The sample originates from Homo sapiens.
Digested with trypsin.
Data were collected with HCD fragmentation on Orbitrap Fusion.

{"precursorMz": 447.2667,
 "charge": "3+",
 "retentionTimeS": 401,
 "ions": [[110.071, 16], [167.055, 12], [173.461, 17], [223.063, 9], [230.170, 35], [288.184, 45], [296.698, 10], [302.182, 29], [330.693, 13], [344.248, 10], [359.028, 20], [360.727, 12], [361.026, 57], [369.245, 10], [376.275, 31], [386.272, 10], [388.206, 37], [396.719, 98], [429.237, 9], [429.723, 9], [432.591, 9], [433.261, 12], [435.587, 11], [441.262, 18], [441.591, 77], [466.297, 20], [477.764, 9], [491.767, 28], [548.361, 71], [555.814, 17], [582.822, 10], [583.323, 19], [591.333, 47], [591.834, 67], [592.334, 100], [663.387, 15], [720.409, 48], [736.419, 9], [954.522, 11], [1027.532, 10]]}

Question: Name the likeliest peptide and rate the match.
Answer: (+229.16)-RPHGDTAK(+229.16)
Assignment confidence: confident

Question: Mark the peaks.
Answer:
m/z 110.071: H immonium
m/z 230.170: cleaved tag
m/z 302.182: b(3)-NH3²⁺
m/z 330.693: b(4)-NH3²⁺
m/z 376.275: y(1)
m/z 386.272: b(1)
m/z 388.206: b(5)-NH3²⁺
m/z 396.719: b(5)²⁺
m/z 429.237: y(6)²⁺
m/z 441.262: p-H2O³⁺
m/z 441.591: p-NH3³⁺
m/z 466.297: b(2)-NH3
m/z 477.764: y(7)²⁺
m/z 548.361: y(3)
m/z 663.387: y(4)
m/z 720.409: y(5)
m/z 954.522: y(7)

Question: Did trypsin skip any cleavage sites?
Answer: Zero.

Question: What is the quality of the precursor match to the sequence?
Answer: The theoretical m/z is 447.2664, which gives an error of +0.7 ppm.

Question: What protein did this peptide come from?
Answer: Gamma-glutamyl hydrolase (GGH, Q92820), residues 25 to 32.